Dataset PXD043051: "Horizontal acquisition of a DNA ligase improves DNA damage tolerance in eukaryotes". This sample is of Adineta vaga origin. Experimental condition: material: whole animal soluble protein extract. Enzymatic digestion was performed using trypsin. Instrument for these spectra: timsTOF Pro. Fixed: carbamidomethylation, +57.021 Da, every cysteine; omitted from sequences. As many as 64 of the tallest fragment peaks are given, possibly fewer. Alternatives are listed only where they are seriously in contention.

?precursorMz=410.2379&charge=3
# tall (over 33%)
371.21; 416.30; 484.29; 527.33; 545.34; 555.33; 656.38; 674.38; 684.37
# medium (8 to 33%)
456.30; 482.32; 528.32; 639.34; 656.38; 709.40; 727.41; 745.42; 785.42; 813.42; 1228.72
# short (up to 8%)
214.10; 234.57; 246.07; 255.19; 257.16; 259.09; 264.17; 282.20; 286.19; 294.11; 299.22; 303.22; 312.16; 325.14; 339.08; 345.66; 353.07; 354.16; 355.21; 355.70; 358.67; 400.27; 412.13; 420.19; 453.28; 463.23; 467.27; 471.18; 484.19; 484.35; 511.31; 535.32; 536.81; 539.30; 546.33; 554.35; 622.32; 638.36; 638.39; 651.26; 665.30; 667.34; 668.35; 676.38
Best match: RVDLAEELKR, very strong, 99%
PTMs: none | Calculated mass: 1227.6935 Da | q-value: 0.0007 | Residues the ladder does not order: V2-D3, K9-R10
Peaks accounted for:
303.22 y2
416.30 y3
545.34 y4
674.38 y5
745.42 y6
536.81 y9(2+)
371.21 b3
484.29 b4
555.33 b5
684.37 b6
813.42 b7
286.19 y2-NH3
527.33 y4-H2O
528.32 y4-NH3
264.17 y4-H2O(2+)
656.38 y5-H2O
727.41 y6-H2O
467.27 b4-NH3
667.34 b6-NH3
456.30 a4
785.42 a7